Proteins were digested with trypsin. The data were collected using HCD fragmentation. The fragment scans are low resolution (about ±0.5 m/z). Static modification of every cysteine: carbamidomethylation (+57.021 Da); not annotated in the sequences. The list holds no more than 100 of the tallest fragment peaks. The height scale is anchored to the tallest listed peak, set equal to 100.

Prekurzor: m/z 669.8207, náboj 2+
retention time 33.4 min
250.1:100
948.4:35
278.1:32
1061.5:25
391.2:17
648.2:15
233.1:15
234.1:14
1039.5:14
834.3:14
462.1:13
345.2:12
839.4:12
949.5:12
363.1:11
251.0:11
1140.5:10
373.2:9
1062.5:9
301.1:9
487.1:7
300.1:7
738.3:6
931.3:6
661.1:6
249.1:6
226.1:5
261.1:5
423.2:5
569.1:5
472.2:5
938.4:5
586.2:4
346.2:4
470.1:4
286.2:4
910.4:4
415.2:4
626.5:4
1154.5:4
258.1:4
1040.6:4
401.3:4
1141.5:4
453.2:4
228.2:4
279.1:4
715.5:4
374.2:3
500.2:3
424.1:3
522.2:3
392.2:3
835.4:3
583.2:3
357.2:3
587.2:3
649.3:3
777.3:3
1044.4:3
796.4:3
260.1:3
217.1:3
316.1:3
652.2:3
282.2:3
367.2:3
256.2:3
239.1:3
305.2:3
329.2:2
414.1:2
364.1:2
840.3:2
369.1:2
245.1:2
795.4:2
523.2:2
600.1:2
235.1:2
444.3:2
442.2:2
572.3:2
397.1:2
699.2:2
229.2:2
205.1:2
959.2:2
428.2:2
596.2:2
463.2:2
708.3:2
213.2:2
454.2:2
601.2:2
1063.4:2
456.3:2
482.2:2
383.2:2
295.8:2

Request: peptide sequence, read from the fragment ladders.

The precursor ion (m/z 669.8207, charge 2+) has a neutral mass of 1337.627 Da.

We read the y series from the C-terminus, starting from water plus a proton (19.018):
y2 234.1: +215.1 = perhaps K/Q + S, or N + T (order unknown)
y3 363.1: +129.0 = E
y4 462.1: +99.0 = V
y5 648.2: +186.1 = W
y6 777.3: +129.1 = E
y7 834.3: +57.0 = G
y8 948.4: +114.1 = N
y9 1061.5: +113.1 = L/I
Step from the last y ion to MH+: 277.1 = perhaps N + Y (order unknown)

b ions in order from the N-terminus, measured from a proton (1.007):
b2 278.1: +277.1 = perhaps N + Y (order unknown)
b3 391.2: +113.1 = L/I

Result: {277.1}LNGEWVE{215.1}, incomplete where a mass is shown. Each L may be isoleucine.

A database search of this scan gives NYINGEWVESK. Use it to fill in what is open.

The gap of 277.1 is NY, calculated 277.106.
The gap of 215.1 is SK, calculated 215.127.
Whole peptide: calculated 1337.625 Da, measured 1337.627.

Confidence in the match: 99%
Peak identities: 217.1 = y2-17 | 234.1 = y2 | 250.1 = a2 | 260.1 = b2-18 | 261.1 = b2-17 | 278.1 = b2 | 345.2 = y3-18 | 363.1 = y3 | 364.1 = y3+i | 373.2 = b3-18 | 391.2 = b3 | 392.2 = b3+i | 462.1 = y4 | 463.2 = y4+i | 487.1 = b4-18 | 648.2 = y5 | 649.3 = y5+i | 777.3 = y6 | 834.3 = y7 | 835.4 = y7+i | 931.3 = y8-17 | 948.4 = y8 | 949.5 = y8+i | 1061.5 = y9 | 1062.5 = y9+i